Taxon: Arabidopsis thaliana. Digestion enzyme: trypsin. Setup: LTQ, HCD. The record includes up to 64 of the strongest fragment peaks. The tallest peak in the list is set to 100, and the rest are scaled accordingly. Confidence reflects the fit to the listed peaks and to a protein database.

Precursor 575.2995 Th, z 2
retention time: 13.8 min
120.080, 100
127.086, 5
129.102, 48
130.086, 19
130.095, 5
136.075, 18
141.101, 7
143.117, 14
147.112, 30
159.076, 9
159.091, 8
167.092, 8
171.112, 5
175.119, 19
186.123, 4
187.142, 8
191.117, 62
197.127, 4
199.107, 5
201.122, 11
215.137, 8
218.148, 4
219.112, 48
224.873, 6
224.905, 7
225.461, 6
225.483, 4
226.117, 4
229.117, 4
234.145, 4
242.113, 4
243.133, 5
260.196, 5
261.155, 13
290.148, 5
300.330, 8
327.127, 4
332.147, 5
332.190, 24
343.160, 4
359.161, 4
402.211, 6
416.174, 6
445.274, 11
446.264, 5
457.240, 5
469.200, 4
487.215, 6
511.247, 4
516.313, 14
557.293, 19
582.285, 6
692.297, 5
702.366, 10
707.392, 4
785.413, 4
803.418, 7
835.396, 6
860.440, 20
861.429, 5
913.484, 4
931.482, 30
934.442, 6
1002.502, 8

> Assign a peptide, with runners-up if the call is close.
1. FAAGTE(cam)AIANK (confidence 90%)

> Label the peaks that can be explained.
  120.080 immonium F
  129.102 y1-H2O+
  130.086 y1-NH3+
  147.112 y1+
  159.076 internal-GT
  191.117 a2+
  219.112 b2+
  261.155 y2+
  290.148 b3+
  332.190 y3+
  402.211 y7++
  416.174 internal-AGTE(cam)
  445.274 y4+
  457.240 y9-H2O++
  516.313 y5+
  702.366 y6+
  785.413 y7-H2O+
  803.418 y7+
  860.440 y8+
  931.482 y9+
  1002.502 y10+

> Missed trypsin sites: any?
No missed cleavages.

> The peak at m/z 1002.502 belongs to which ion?
m/z 1002.502 is y10+: the last 10 residues (AAGTEAIANK), charge 1+.

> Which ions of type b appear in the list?
b2 and b3.

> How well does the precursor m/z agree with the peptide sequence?
That is an error of +1.6 ppm, since the calculated m/z is 575.2986.